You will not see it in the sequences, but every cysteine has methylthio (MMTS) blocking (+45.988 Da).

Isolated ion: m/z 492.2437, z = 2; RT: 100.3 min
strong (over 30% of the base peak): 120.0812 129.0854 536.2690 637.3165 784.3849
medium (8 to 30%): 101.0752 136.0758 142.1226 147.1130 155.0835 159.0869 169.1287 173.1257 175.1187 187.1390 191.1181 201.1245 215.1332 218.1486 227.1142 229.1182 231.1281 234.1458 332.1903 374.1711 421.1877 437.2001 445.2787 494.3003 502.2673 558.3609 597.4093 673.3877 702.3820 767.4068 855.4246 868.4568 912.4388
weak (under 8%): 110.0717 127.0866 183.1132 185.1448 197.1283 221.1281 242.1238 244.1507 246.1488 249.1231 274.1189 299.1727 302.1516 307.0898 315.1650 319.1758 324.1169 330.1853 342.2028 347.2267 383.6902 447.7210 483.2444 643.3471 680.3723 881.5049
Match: AGAFTVICR
Certainty: very high
Molecular formula: C42H70N12O11S2
Theoretical neutral mass: 982.4728 Da
Error: +0.0 ppm
Share of listed intensity explained: 36%
Cleavages seen: 8 of 8
Source protein: Aspartate aminotransferase, mitochondrial (GOT2, P00508)
Protein positions: 281-289
Organism: Gallus gallus
Measured neutral mass: 982.473 Da
Order not shown by the fragments: none
Fragment assignments: 120.08: imm. F, 175.12: y1, 307.09: y2-17, 324.12: y2, 383.69: y6-18^2, 437.20: y3, 447.72: y8-18^2, 536.27: y4, 637.32: y5, 784.38: y6, 855.42: y7, 912.44: y8

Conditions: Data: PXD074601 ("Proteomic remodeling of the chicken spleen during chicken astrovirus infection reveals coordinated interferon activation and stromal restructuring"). Organism: Gallus gallus. The sample: strain: specific-pathogen-free White Leghorn; material: spleen; time: 4 days post-infection. The protein sample was treated with trypsin for digestion. The measurements were made on Q Exactive.